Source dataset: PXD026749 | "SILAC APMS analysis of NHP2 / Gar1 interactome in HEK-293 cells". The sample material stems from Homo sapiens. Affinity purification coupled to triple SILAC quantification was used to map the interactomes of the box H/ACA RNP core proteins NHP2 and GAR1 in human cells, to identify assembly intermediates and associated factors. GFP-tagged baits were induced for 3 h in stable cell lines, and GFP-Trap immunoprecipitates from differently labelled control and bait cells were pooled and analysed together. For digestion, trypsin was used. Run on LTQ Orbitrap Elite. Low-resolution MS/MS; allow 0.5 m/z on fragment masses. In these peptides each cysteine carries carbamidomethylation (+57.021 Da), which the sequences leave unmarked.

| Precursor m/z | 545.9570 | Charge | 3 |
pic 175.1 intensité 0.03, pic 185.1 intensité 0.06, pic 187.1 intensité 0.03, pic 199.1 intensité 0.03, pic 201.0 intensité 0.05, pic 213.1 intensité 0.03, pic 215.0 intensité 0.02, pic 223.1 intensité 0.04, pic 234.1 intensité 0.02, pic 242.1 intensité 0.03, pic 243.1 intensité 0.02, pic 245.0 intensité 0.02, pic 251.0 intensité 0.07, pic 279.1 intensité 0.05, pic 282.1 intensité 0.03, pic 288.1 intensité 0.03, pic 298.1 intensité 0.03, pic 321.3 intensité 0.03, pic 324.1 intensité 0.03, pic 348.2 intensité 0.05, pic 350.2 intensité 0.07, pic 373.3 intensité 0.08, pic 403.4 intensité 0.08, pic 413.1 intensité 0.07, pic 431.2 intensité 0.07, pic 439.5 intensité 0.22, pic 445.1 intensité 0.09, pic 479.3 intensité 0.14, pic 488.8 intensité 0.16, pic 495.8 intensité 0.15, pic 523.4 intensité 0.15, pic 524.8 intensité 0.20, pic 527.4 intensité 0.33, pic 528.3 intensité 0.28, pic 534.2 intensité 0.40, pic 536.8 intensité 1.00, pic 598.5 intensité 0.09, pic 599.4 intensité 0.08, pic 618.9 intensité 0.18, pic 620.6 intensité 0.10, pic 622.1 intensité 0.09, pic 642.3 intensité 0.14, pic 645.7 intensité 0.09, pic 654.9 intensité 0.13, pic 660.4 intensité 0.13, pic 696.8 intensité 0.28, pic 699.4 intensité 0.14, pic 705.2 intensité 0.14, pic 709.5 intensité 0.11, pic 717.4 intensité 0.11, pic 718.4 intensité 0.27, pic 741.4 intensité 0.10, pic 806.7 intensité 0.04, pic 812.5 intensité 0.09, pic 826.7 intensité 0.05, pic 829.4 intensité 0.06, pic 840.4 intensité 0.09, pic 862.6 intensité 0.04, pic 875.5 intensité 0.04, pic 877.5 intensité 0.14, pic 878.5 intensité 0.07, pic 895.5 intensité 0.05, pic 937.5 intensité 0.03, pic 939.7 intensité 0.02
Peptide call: LSPDPVAGSAVSQELR(+10), 0.70
Measured neutral mass: 1634.849 Da
What each peak is:
718.4 → y14²⁺
439.5 → b10-H2O²⁺
488.8 → b11-H2O²⁺
642.3 → y5
877.5 → b10-H2O
709.5 → y14-H2O²⁺
717.4 → b15-H2O²⁺
741.4 → y6
812.5 → y7
878.5 → b10-H2O+i
413.1 → b4
185.1 → y1
201.0 → b2
895.5 → b10